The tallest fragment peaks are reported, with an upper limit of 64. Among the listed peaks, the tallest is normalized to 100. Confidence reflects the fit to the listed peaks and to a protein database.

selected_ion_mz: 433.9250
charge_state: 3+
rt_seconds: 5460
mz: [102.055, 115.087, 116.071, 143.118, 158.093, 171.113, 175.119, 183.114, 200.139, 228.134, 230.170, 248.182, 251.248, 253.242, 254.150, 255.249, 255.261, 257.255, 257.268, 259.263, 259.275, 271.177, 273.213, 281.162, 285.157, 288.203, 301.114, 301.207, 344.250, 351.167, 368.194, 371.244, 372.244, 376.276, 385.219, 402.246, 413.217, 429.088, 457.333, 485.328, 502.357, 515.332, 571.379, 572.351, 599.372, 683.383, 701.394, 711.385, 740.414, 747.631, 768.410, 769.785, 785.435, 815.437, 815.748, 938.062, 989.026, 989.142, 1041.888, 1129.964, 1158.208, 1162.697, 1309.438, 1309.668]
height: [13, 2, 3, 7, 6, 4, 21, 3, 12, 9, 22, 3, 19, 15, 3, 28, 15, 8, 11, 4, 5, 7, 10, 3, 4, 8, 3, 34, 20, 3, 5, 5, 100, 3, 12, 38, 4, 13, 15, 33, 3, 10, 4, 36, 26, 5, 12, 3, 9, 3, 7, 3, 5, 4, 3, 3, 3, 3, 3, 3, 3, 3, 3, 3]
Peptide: (+229.16)-AAINEGINLR
Match confidence: confident
Competing matches: none close
Precursor error: +1.7 ppm
Matched intensity: 71%
Backbone bonds with an ion: 9 of 9
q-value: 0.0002
Neutral mass: 1298.753 Da
Order not fixed by the main ion series: none
Explained peaks: immonium E (102.055); int GI-28 (143.118); y(1)-17 (158.093); int GI (171.113); y(1) (175.119); int IN-28 (200.139); int IN (228.134); tag ion (230.170); y(2)-17 (271.177); a(1) (273.213); int GIN (285.157); y(2) (288.203); int NEG (301.114); b(1) (301.207); a(2) (344.250); b(2) (372.244); y(3)-17 (385.219); y(3) (402.246); a(3) (457.333); b(3) (485.328); y(4) (515.332); a(4) (571.379); y(5) (572.351); b(4) (599.372); y(6)-18 (683.383); y(6) (701.394); b(5)-17 (711.385); b(6)-17 (768.410); b(6) (785.435); y(7) (815.437)

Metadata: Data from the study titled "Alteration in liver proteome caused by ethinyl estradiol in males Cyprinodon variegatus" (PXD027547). Sample from Cyprinodon variegatus. Sample details: run type: fraction series; material: liver; sex: male; TMT mix: 5 ethinyl estradiol 100 ng/L pools and 5 solvent control (DMSO) pools; time: 7 days exposure. The peptides come from proteins digested with trypsin. These spectra were measured on LTQ Orbitrap Elite.